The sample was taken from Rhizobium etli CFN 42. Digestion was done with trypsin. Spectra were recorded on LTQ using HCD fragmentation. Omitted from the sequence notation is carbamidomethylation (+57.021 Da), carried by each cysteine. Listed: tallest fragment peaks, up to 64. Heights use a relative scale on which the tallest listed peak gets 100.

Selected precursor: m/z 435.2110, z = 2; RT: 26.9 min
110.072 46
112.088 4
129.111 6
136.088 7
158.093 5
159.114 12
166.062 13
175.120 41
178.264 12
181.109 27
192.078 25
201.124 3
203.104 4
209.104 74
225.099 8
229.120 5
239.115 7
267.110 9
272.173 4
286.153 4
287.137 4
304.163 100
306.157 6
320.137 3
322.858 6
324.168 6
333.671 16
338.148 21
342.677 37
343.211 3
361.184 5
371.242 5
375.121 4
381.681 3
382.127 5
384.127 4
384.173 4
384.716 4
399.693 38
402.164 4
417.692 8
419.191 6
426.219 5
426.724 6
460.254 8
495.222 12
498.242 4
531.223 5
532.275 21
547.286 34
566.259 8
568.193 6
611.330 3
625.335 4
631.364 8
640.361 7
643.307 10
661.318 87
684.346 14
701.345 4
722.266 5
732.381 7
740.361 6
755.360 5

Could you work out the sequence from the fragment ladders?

A neutral mass of 868.407 Da follows from the precursor at m/z 435.2110 with charge 2+.

The y ions, taken from the C-terminus, build up from water plus a proton (19.018):
y1 175.120: +156.102 = R
y2 304.163: +129.043 = E
y3 419.191: +115.028 = D
y4 532.275: +113.084 = L/I
y5 661.318: +129.043 = E
From the last y ion to the intact peptide (MH+): 208.10 = a gap that may be A + H (this step gives no order)

In the b series, reading runs from the N-terminus and begins at a proton (1.007):
b2 209.104: +208.097 = a gap that may be A + H (this step gives no order)
b3 338.148: +129.044 = E
b5 566.259: +228.111 = a gap that may be D + L/I, or E + V, or M + P (this step gives no order)
From the final b ion to the full peptide (MH+, water subtracted): 285.15 = a gap that may be E + R, or V + W (this step gives no order)

Together the steps give <208.097>ELDER, with each open stretch written as its mass. Mass does not tell L from I, so L stands for either.

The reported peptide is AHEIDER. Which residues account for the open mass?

Gap 208.097 -> AH (208.096)
The peptide's calculated mass is 868.404 Da.

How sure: near certain
Assigned peaks:
mz,ion
175.120,y1
304.163,y2
419.191,y3
532.275,y4
661.318,y5
399.693,y6++
209.104,b2
338.148,b3
566.259,b5
158.093,y1-NH3
286.153,y2-H2O
287.137,y2-NH3
402.164,y3-NH3
643.307,y5-H2O
320.137,b3-H2O
181.109,a2
201.124,internal ID-CO
229.120,internal ID
239.115,internal HE-CO
267.110,internal HE
495.222,internal HEID
110.072,H immonium
112.088,R-NH3 immonium